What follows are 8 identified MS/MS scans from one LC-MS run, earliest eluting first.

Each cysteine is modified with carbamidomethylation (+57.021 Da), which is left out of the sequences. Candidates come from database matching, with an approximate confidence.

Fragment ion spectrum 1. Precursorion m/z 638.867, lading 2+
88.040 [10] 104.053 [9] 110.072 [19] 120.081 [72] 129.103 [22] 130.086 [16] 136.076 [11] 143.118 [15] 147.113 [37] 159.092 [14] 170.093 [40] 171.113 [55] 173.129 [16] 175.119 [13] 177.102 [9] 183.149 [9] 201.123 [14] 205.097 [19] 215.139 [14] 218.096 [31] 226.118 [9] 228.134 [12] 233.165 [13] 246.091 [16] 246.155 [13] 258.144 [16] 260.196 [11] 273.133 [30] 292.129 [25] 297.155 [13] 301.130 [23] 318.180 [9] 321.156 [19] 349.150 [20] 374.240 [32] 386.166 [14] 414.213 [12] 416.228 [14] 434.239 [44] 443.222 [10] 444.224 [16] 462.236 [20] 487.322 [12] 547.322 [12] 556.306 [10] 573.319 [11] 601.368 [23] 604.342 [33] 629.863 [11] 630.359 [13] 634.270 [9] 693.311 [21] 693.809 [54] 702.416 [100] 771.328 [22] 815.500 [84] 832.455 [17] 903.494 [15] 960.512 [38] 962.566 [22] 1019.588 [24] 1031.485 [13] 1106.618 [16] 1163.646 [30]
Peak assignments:
m/z 147.113: y1+
m/z 260.196: y2+
m/z 374.240: y3+
m/z 487.322: y4+
m/z 601.368: y5+
m/z 702.416: y6+
m/z 815.500: y7+
m/z 962.566: y8+
m/z 1019.588: y9+
m/z 1106.618: y10+
m/z 1163.646: y11+
m/z 171.113: b2+
m/z 258.144: b3+
m/z 462.236: b5+
m/z 903.494: b9+
m/z 129.103: y1-H2O+
m/z 130.086: y1-NH3+
m/z 573.319: y11-H2O++
m/z 297.155: b4-H2O+
m/z 444.224: b5-H2O+
m/z 143.118: a2+
m/z 629.863: prec-H2O++
m/z 630.359: prec-NH3++
m/z 215.139: int(IT)
m/z 228.134: int(NI)
m/z 292.129: int(SGF)
m/z 349.150: int(GSGF)
m/z 443.222: int(TNIN)
m/z 120.081: Imm-F
Assignment: LGSGFITNINIK [0.99]
Monoisotopic mass: 1275.7187 Da
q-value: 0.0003
Protein: Vitellogenin domain-containing protein (PSYICH_LOCUS9674, A0A9P0D1N7)
Species: Psylliodes chrysocephalus
Precursor neutral mass: 1275.719 Da
Further peaks fit a co-eluting peptide: FGLGAEVGISTAR [z=2] - y1+ 175.119, b2+ 205.097, y2+ 246.155, b3+ 318.180, y4+ 434.239, y5+ 547.322, y6+ 604.342, y8+ 832.455, y10+ 960.512

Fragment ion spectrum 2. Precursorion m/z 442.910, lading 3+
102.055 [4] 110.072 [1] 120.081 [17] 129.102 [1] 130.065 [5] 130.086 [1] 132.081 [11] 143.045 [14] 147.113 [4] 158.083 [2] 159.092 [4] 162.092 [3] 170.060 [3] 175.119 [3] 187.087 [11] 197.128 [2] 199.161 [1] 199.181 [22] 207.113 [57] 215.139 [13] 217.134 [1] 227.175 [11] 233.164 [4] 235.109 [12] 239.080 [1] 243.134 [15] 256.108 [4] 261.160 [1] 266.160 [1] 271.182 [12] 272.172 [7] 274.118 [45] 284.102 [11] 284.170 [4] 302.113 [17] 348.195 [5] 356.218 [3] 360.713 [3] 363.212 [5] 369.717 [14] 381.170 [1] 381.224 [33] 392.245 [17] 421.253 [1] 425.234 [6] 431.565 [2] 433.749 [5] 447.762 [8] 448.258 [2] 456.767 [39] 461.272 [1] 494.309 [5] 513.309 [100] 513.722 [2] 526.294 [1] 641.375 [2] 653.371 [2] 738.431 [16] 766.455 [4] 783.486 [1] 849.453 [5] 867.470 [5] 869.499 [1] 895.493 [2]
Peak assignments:
m/z 175.119: y1+
m/z 272.172: y2+
m/z 271.182: y4++
m/z 783.486: y6+
m/z 392.245: y6++
m/z 456.767: y7++
m/z 513.309: y8++
m/z 302.113: b2+
m/z 653.371: y5-NH3+
m/z 766.455: y6-NH3+
m/z 895.493: y7-NH3+
m/z 447.762: y7-H2O++
m/z 448.258: y7-NH3++
m/z 284.102: b2-H2O+
m/z 274.118: a2+
m/z 215.139: int(IE-CO)
m/z 243.134: int(IE)
m/z 356.218: int(IEL)
m/z 102.055: Imm-E
m/z 159.092: Imm-W
Assignment: DWIELELRPR [0.99]
Monoisotopic mass: 1325.7092 Da
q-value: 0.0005
Protein: Dolichyl-diphosphooligosaccharide--protein glycosyltransferase subunit 1 (PSYICH_LOCUS916, A0A9P0G5B7)
Species: Psylliodes chrysocephalus
Precursor neutral mass: 1325.708 Da
Further peaks fit a co-eluting peptide: SFIIEPFIPHK [z=3] - y1+ 147.113, b2+ 235.109, y2+ 284.170, y3+ 381.224, b4+ 461.272, y4+ 494.309, y5+ 641.375, y6+ 738.431, y7+ 867.470

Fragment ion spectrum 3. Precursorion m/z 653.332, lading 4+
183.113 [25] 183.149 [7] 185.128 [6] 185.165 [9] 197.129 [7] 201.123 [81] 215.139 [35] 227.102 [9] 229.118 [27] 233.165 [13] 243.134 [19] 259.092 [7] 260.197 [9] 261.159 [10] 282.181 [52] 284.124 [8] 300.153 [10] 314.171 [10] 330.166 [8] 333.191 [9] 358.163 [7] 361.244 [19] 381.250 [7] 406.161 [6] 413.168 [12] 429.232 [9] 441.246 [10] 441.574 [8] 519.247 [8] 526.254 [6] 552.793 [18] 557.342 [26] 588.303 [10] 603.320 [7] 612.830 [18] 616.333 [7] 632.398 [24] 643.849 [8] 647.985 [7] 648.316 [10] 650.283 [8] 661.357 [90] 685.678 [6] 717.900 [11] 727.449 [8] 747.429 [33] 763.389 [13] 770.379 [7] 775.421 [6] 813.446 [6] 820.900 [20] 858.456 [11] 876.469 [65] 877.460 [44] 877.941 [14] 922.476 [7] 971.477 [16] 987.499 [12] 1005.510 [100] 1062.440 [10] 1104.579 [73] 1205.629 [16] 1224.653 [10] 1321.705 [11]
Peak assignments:
m/z 557.342: y5+
m/z 727.449: y7+
m/z 763.389: y14++
m/z 820.900: y15++
m/z 971.477: y18++
m/z 647.985: y18+++
m/z 685.678: y19+++
m/z 243.134: b2+
m/z 314.171: b3+
m/z 215.139: a2+
m/z 648.316: y18+++ M+1
Assignment: ELAIELGMIDSDEKDSHGIPLTAR [0.90]; or IFEEMPEGEILPPGEKPVFHWK with an M+1 precursor [0.05]
More than one peptide fits the precursor and some of the fragments.
Monoisotopic mass: 2609.3007 Da
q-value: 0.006
Protein: 1-Cys peroxiredoxin (PSYICH_LOCUS8842, A0A9P0GD88)
Species: Psylliodes chrysocephalus
Precursor neutral mass: 2609.299 Da
Further peaks fit a co-eluting peptide: VTVEEDGTITIK [z=2] - b2+ 201.123, y2+ 260.197, y3+ 361.244, y6+ 632.398, y7+ 747.429, y8+ 876.469, y9+ 1005.510, y10+ 1104.579, y11+ 1205.629

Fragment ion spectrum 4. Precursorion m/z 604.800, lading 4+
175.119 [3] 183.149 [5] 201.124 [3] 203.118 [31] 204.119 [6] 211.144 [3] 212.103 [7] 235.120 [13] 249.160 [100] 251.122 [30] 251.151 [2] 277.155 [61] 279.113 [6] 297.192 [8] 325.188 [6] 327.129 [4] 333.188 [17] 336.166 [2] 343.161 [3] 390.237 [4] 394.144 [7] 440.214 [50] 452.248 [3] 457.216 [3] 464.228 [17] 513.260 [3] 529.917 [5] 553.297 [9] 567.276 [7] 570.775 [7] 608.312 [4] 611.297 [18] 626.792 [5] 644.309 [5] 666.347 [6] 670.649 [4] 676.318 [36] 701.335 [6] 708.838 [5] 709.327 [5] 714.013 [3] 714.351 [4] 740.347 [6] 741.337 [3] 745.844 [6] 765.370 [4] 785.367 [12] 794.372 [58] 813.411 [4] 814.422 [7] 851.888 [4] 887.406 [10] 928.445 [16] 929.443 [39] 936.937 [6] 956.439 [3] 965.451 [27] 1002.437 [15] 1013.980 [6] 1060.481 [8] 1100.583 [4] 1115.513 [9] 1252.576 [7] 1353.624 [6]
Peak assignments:
m/z 175.119: y1+
m/z 333.188: y3+
m/z 464.228: y4+
m/z 611.297: y5+
m/z 740.347: y6+
m/z 887.406: y7+
m/z 1002.437: y8+
m/z 1115.513: y9+
m/z 1252.576: y10+
m/z 626.792: y10++
m/z 1353.624: y11+
m/z 745.844: y12++
m/z 794.372: y13++
m/z 529.917: y13+++
m/z 851.888: y14++
m/z 936.937: y16++
m/z 965.451: y17++
m/z 1013.980: y18++
m/z 676.318: y18+++
m/z 714.013: y19+++
m/z 277.155: b2+
m/z 390.237: b3+
m/z 714.351: b19+++
m/z 785.367: y13-H2O++
m/z 956.439: y17-H2O++
m/z 249.160: a2+
m/z 183.149: int(LP-CO)
m/z 211.144: int(LP)
m/z 212.103: int(PGG)
m/z 235.120: int(PH)
m/z 251.151: int(HL)
m/z 325.188: int(LPGG)
m/z 336.166: int(PHT)
m/z 343.161: int(GGID)
m/z 440.214: int(PGGID)
m/z 701.335: int(PHTHLD)
Assignment: YILPGGIDPHTHLDFEFMGTR [0.99]
Monoisotopic mass: 2415.1682 Da
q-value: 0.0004
Protein: dihydropyrimidinase (PSYICH_LOCUS6754, A0A9P0CP27)
Species: Psylliodes chrysocephalus
Precursor neutral mass: 2415.171 Da

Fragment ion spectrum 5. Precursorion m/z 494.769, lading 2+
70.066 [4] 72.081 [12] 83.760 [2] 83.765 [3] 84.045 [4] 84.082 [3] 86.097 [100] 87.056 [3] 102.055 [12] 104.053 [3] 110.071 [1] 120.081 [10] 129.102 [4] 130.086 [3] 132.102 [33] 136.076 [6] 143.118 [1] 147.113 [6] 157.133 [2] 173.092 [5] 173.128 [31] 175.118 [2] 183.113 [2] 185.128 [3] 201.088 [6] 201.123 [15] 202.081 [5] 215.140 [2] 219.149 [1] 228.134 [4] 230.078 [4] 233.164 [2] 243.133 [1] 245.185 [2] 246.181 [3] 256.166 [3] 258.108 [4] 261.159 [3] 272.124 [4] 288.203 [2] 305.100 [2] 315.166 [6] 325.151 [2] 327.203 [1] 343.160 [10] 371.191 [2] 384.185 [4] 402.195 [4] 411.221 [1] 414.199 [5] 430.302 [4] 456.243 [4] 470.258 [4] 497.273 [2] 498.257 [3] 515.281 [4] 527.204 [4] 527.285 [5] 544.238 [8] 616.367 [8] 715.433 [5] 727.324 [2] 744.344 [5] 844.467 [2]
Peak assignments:
m/z 132.102: y1+
m/z 245.185: y2+
m/z 201.123: b2+
m/z 402.195: b4+
m/z 515.281: b5+
m/z 744.344: b7+
m/z 456.243: y4-H2O+
m/z 183.113: b2-H2O+
m/z 384.185: b4-H2O+
m/z 497.273: b5-H2O+
m/z 498.257: b5-NH3+
m/z 727.324: b7-NH3+
m/z 173.128: a2+
m/z 202.081: int(SN)
m/z 228.134: int(NL)
m/z 230.078: int(ND)
m/z 315.166: int(ISN)
m/z 86.097: Imm-L/I
m/z 87.056: Imm-N
Assignment: SISNLNDLL [0.98]
Monoisotopic mass: 987.5237 Da
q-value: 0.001
Protein: Sorting nexin (PSYICH_LOCUS5683, A0A9P0CRZ4)
Species: Psylliodes chrysocephalus
Precursor neutral mass: 987.523 Da
Further peaks fit a co-eluting peptide: AEAAIAIEVGEALVK [z=3] - y1+ 147.113, b2+ 201.088, y2+ 246.181, b3+ 272.124, b4+ 343.160, y4+ 430.302, y6+ 616.367, y7+ 715.433

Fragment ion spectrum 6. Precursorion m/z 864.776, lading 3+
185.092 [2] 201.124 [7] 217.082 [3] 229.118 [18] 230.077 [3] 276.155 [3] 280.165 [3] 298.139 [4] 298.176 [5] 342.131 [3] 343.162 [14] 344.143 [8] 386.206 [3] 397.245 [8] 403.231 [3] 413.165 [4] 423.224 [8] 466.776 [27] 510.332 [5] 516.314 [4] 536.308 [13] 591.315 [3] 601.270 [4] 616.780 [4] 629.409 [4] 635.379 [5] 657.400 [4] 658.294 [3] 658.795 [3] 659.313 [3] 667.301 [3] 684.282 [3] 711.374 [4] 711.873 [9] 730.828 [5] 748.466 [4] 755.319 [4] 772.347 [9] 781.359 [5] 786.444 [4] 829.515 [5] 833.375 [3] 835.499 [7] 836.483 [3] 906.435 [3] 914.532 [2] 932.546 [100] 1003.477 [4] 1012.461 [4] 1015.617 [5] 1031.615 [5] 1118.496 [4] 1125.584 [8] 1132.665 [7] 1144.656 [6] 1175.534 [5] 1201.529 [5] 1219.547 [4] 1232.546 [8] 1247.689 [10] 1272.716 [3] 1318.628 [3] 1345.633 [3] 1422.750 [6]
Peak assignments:
m/z 276.155: y2+
m/z 423.224: y3+
m/z 536.308: y4+
m/z 635.379: y5+
m/z 748.466: y6+
m/z 835.499: y7+
m/z 932.546: y8+
m/z 466.776: y8++
m/z 1031.615: y9+
m/z 516.314: y9++
m/z 1132.665: y10+
m/z 1247.689: y11+
m/z 1125.584: y20++
m/z 229.118: b2+
m/z 343.162: b3+
m/z 684.282: b6+
m/z 755.319: b7+
m/z 1012.461: b9+
m/z 1175.534: b10+
m/z 1232.546: b11+
m/z 616.780: b11++
m/z 1345.633: b12+
m/z 730.828: b13++
m/z 781.359: b14++
m/z 914.532: y8-H2O+
m/z 772.347: b14-H2O++
m/z 201.124: a2+
m/z 185.092: int(PS)
m/z 217.082: int(DT)
m/z 230.077: int(DN)
m/z 280.165: int(TVP-H2O)
m/z 298.176: int(TVP)
m/z 342.131: int(PDE)
m/z 397.245: int(VPSL)
m/z 413.165: int(PDEA)
m/z 510.332: int(PSLVL)
m/z 657.400: int(PSLVLF)
Assignment: IDNPDEAKEYGIDTVPSLVLFEK [0.99]
Monoisotopic mass: 2591.3007 Da
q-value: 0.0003
Protein: Thioredoxin domain-containing protein (PSYICH_LOCUS13822, A0A9P0DBS1)
Species: Psylliodes chrysocephalus
Precursor neutral mass: 2591.306 Da

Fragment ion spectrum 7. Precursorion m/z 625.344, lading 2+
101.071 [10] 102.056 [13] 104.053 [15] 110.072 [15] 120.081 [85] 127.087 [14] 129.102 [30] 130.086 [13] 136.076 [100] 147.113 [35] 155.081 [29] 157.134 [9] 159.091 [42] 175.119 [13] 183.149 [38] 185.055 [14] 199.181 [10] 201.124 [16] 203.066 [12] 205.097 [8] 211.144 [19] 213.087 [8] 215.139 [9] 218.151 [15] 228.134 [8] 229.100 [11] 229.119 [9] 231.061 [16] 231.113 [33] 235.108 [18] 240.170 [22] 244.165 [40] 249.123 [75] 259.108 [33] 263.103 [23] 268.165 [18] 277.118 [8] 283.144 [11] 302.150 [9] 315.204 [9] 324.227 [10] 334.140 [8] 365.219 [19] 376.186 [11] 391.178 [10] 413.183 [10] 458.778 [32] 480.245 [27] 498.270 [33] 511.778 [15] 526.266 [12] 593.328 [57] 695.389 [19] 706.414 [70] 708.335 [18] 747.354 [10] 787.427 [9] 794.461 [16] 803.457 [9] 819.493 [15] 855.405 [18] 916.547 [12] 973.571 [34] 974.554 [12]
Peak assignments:
m/z 147.113: y1+
m/z 218.151: y2+
m/z 365.219: y3+
m/z 480.245: y4+
m/z 593.328: y5+
m/z 706.414: y6+
m/z 819.493: y7+
m/z 916.547: y8+
m/z 458.778: y8++
m/z 973.571: y9+
m/z 277.118: b2+
m/z 334.140: b3+
m/z 129.102: y1-H2O+
m/z 130.086: y1-NH3+
m/z 201.124: y2-NH3+
m/z 259.108: b2-H2O+
m/z 413.183: b4-H2O+
m/z 526.266: b5-H2O+
m/z 102.056: a1+
m/z 249.123: a2+
m/z 127.087: int(GP-CO)
m/z 155.081: int(GP)
m/z 183.149: int(PI-CO)
m/z 205.097: int(FG)
m/z 211.144: int(PI)
m/z 229.119: int(ID)
m/z 235.108: int(DF-CO)
m/z 263.103: int(DF)
m/z 268.165: int(GPI)
m/z 302.150: int(FGP)
m/z 324.227: int(PII)
m/z 376.186: int(IDF)
m/z 120.081: Imm-F
Assignment: EFGPIIIDFAK [0.99]
Monoisotopic mass: 1248.6754 Da
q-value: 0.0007
Protein: Dynein heavy chain, cytoplasmic (PSYICH_LOCUS14417, A0A9P0D5D5)
Species: Psylliodes chrysocephalus
Precursor neutral mass: 1248.673 Da

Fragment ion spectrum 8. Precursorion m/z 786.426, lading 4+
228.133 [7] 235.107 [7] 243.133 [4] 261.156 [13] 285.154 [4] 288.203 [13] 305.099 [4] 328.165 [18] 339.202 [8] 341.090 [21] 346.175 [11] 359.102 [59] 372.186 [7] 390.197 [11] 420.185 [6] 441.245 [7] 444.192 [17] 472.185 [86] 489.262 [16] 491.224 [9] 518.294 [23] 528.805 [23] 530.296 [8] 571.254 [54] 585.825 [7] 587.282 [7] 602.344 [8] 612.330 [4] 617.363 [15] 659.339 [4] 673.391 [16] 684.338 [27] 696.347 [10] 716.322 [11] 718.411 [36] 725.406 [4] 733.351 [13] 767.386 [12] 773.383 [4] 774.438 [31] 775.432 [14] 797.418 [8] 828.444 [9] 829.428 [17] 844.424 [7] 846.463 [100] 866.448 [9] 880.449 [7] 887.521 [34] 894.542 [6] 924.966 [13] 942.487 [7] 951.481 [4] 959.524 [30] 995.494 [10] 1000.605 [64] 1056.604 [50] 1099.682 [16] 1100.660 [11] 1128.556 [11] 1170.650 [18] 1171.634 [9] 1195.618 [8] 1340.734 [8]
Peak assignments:
m/z 288.203: y2+
m/z 518.294: y4+
m/z 617.363: y5+
m/z 718.411: y6+
m/z 846.463: y7+
m/z 1056.604: y9+
m/z 528.805: y9++
m/z 1170.650: y10+
m/z 585.825: y10++
m/z 1340.734: y12+
m/z 235.107: b2+
m/z 420.185: b4+
m/z 491.224: b5+
m/z 733.351: b7+
m/z 959.524: b9+
m/z 828.444: y7-H2O+
m/z 829.428: y7-NH3+
m/z 587.282: b6-NH3+
m/z 716.322: b7-NH3+
m/z 942.487: b9-NH3+
m/z 285.154: int(GLN)
m/z 328.165: int(PFT-H2O)
m/z 339.202: int(PIQ)
m/z 346.175: int(PFT)
m/z 530.296: int(PFTLA)
m/z 659.339: int(PFTLAE)
Assignment: AYANALEIIPFTLAENAGLNPIQTVTELR [0.90]
Monoisotopic mass: 3141.6710 Da
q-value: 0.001
Protein: T-complex protein 1 subunit delta (PSYICH_LOCUS4729, A0A9P0GAJ2)
Species: Psylliodes chrysocephalus
Precursor neutral mass: 3141.675 Da

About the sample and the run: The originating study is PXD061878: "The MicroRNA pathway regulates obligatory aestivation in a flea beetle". This one is from Psylliodes chrysocephalus. The protease used was trypsin. Instrument: Q Exactive (fragmentation by HCD).